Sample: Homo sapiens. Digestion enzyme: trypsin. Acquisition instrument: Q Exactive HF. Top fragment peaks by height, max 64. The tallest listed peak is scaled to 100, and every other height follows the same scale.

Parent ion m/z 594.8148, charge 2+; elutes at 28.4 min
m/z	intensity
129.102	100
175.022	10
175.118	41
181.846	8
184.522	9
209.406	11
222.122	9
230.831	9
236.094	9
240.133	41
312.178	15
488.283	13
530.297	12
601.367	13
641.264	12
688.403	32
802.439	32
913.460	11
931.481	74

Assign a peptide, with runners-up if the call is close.
* EKENSLEAIR (confidence 99%)

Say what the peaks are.
175.118 [y1], 240.133 [b2-H2O], 488.283 [y4], 530.297 [y9++], 601.367 [y5], 688.403 [y6], 802.439 [y7], 913.460 [y8-H2O], 931.481 [y8]

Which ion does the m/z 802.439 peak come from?
The ion y7 accounts for m/z 802.439: the last 7 residues (NSLEAIR), charge 1+.

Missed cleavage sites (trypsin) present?
The peptide has 1, after K2.